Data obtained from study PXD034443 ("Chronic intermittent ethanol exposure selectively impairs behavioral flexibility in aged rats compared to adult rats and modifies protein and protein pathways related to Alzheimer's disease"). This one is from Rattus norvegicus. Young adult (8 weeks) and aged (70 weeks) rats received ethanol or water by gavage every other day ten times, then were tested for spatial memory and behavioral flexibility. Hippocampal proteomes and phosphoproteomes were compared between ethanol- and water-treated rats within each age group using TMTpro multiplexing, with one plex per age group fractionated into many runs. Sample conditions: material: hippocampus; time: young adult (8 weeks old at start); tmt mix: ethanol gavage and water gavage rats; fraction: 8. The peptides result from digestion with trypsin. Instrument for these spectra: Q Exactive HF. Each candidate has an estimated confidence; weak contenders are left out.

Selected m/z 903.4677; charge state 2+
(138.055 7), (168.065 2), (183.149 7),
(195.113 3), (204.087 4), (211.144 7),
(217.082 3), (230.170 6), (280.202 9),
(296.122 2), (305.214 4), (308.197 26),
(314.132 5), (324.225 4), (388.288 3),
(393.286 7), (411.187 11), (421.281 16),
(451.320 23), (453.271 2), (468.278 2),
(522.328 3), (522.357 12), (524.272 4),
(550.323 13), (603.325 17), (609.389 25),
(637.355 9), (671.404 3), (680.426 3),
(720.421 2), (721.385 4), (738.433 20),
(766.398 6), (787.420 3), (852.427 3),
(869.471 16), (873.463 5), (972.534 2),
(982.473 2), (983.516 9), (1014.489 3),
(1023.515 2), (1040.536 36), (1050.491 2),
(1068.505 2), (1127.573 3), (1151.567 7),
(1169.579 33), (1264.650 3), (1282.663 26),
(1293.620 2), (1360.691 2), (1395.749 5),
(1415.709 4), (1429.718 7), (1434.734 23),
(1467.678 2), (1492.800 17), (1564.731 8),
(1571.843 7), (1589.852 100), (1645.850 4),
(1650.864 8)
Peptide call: TDPPIIEGNMESAK(+304.21)
ID confidence: confident
Close rivals: -
Elemental formula: C71[13C]7H129N17[15N]2O27S | Calculated monoisotopic mass: 1804.9202 Da | Error: +0.4 ppm | Protein's organism: Rattus norvegicus
Peak assignments:
int PI-CO	183.149
int PP	195.113
int PI	211.144
b2	217.082
b3-H2O	296.122
intact tag	305.214
int PPI	308.197
b3	314.132
b4	411.187
int PPII	421.281
y1	451.320
int PIIE	453.271
y2	522.357
b5	524.272
int PPIIE	550.323
y3	609.389
b6	637.355
y4-H2O	720.421
y4	738.433
b7	766.398
y5	869.471
y6	983.516
y7-NH3	1023.515
y7	1040.536
b10-H2O	1050.491
b10	1068.505
y8-H2O	1151.567
y8	1169.579
y9-H2O	1264.650
y9	1282.663
y10	1395.749
y11	1492.800
y12-H2O	1571.843
y12	1589.852